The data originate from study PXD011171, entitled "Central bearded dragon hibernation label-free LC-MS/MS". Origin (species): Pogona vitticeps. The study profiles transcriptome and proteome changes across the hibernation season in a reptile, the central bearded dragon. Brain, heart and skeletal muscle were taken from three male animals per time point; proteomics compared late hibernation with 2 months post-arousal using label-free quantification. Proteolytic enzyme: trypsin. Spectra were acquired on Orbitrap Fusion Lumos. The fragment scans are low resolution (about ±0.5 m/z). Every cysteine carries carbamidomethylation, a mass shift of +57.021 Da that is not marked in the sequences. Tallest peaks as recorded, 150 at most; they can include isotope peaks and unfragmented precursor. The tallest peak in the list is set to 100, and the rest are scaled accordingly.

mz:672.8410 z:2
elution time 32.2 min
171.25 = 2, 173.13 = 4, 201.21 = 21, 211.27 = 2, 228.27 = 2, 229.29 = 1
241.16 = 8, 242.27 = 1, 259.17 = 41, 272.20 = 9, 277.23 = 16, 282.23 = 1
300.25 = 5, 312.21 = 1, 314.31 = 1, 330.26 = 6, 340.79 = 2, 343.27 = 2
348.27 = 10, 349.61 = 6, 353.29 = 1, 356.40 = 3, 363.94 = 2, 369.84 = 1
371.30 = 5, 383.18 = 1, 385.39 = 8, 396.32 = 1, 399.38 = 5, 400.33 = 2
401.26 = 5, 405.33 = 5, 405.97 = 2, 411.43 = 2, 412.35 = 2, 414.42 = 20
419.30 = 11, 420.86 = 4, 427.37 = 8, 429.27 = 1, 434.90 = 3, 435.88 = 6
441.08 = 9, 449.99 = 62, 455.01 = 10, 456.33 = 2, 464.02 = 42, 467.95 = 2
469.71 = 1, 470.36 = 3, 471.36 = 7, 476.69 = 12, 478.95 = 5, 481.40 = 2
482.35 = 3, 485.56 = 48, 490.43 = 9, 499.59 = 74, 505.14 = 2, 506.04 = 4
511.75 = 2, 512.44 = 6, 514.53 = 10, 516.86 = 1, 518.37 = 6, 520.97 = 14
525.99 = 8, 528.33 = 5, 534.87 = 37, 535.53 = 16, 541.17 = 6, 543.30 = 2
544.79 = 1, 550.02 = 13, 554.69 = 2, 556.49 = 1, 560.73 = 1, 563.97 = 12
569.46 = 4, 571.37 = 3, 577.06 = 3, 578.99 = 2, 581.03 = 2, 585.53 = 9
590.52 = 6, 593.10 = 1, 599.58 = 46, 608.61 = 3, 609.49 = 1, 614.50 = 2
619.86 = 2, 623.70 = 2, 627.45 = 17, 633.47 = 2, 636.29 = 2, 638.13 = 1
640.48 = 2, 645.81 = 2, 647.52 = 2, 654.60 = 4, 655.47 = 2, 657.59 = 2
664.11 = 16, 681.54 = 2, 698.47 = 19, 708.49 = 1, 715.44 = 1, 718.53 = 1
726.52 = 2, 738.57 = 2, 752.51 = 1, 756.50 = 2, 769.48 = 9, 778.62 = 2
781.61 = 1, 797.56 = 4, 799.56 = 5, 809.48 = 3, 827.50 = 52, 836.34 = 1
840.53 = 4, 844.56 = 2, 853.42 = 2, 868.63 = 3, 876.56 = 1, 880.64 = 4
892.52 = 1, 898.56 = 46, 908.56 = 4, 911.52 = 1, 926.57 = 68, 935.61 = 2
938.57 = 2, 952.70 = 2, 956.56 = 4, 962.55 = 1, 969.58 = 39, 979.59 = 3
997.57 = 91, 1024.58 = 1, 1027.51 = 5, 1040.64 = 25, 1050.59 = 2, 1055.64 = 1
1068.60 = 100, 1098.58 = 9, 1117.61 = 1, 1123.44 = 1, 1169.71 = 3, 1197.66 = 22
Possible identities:
1. ARKAAEAEVAAEE	99%
Formula: C55H93N17O22; Theoretical neutral mass: 1343.6681 Da; Share of listed intensity explained: 55%; Bonds covered: 10 of 12; From protein: NADH dehydrogenase [ubiquinone] 1 beta subcomplex subunit 10 (NDUFB10, A0ABM5F100); Location: 166-178; Taxon: Pogona vitticeps; Observed mass: 1343.667 Da; Order not shown by the fragments: A1-R2, A5-E6
Annotation:
y2 277.23
y3 348.27
y4 419.30
y5 518.37
b2 228.27
b3 356.40
b4 427.37
b6 627.45
b7 698.47
b8 827.50
b8++ 414.42
b9 926.57
b9++ 464.02
b10 997.57
b10++ 499.59
b11 1068.60
b11++ 534.87
b12 1197.66
b12++ 599.58
y2-H2O 259.17
y3-H2O 330.26
y4-H2O 401.26
b8-H2O 809.48
b9-H2O 908.56
b10-H2O 979.59
b11-H2O 1050.59
a4 399.38
a5 470.36
a11 1040.64
a12 1169.71
prec-H2O++ 664.11